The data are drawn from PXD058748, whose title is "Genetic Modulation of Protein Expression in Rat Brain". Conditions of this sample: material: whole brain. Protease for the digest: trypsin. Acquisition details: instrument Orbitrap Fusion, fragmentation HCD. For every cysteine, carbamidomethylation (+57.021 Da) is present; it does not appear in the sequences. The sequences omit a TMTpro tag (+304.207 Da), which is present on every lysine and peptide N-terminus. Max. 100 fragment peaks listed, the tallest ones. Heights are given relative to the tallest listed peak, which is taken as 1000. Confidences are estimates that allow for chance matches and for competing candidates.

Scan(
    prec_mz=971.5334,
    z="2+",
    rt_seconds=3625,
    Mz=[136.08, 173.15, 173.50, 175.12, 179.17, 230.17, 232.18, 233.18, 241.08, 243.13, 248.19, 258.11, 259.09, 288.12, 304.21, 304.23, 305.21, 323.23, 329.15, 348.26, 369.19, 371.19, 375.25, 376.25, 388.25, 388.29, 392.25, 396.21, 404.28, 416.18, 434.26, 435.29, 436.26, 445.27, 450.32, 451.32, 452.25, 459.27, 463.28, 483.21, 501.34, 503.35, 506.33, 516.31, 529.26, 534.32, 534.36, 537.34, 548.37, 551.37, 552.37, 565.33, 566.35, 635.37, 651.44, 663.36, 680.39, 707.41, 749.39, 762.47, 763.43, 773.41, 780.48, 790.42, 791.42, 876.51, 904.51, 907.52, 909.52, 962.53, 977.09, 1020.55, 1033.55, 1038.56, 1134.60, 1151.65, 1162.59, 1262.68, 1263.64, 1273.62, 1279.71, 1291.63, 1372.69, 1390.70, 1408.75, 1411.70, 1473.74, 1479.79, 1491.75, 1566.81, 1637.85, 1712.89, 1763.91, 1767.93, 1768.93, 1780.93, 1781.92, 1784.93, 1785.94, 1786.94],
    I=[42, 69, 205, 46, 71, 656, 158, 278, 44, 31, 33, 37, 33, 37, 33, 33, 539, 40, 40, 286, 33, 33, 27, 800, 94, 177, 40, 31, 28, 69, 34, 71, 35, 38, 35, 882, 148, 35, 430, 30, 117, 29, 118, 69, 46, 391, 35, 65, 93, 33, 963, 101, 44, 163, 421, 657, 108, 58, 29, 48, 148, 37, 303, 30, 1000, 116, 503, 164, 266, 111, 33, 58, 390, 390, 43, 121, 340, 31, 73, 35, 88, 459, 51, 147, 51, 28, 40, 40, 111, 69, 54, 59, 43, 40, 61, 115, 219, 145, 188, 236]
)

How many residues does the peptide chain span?
12 residues in total.

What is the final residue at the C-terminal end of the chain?
K, lysine.

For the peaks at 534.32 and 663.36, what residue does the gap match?
The distance between the peaks is 129.04, which fits the residue mass of glutamate (E), 129.04.

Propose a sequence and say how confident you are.
ASAEQIEEEVTK
Certainty: firm, 99%
Next best: -

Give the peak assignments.
451.32 (y1) | 552.37 (y2) | 651.44 (y3) | 780.48 (y4) | 909.52 (y5) | 1038.56 (y6) | 1151.65 (y7) | 1279.71 (y8) | 1408.75 (y9) | 1479.79 (y10) | 1566.81 (y11) | 376.25 (b1) | 463.28 (b2) | 534.32 (b3) | 663.36 (b4) | 791.42 (b5) | 904.51 (b6) | 1033.55 (b7) | 1162.59 (b8) | 1291.63 (b9) | 1390.70 (b10) | 1491.75 (b11) | 534.36 (y2-H2O) | 762.47 (y4-H2O) | 1020.55 (y6-H2O) | 1262.68 (y8-NH3) | 445.27 (b2-H2O) | 516.31 (b3-H2O) | 773.41 (b5-H2O) | 1273.62 (b9-H2O) | 1372.69 (b10-H2O) | 1473.74 (b11-H2O) | 348.26 (a1) | 435.29 (a2) | 506.33 (a3) | 635.37 (a4) | 763.43 (a5) | 876.51 (a6) | 1134.60 (a8) | 1263.64 (a9) | 962.53 (prec-H2O++) | 241.08 (int. EE-H2O) | 243.13 (int. IE) | 258.11 (int. EQ) | 259.09 (int. EE) | 288.12 (int. SAE) | 329.15 (int. AEQ) | 371.19 (int. EQI) | 416.18 (int. SAEQ) | 305.21 (cleaved tag)

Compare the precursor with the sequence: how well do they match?
With a calculated m/z of 971.5349, the error comes to -1.5 ppm.

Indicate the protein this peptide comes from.
Histidine--tRNA ligase, cytoplasmic (Hars1, Q4QQV4), residues 26 to 37 (not unique: other genes encoding it, 1).